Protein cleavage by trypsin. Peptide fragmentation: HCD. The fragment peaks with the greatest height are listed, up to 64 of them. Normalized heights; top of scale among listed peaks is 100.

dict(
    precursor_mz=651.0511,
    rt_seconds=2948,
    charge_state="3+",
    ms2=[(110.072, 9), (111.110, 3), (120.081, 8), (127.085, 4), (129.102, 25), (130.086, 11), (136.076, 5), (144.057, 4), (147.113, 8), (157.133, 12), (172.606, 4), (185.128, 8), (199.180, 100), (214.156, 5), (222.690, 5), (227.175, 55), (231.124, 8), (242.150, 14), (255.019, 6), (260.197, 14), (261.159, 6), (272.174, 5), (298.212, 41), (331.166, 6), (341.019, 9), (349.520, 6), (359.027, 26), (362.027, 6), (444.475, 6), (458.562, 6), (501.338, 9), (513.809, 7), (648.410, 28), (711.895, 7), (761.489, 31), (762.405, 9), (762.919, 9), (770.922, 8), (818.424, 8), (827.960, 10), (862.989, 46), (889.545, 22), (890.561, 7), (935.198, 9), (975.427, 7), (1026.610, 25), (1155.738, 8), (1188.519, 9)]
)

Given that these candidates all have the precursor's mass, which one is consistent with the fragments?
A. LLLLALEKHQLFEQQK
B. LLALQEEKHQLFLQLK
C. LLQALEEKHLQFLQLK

B fits best. Matched fragment ions of the b and y series: 3 for A, 12 for B and 9 for C.

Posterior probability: 99%
Peak identities:
ion	m/z
y1+	147.113
y2+	260.197
y4+	501.338
y5+	648.410
y6+	761.489
y7+	889.545
y8+	1026.610
y8++	513.809
y12++	770.922
y14++	862.989
b2+	227.175
b3+	298.212
y1-H2O+	129.102
y1-NH3+	130.086
y12-NH3++	762.405
a2+	199.180
internal-LA-CO	157.133
internal-LA	185.128
internal-LQ-CO	214.156
internal-LQ	242.150
internal-LF	261.159
imm(H)	110.072
imm(F)	120.081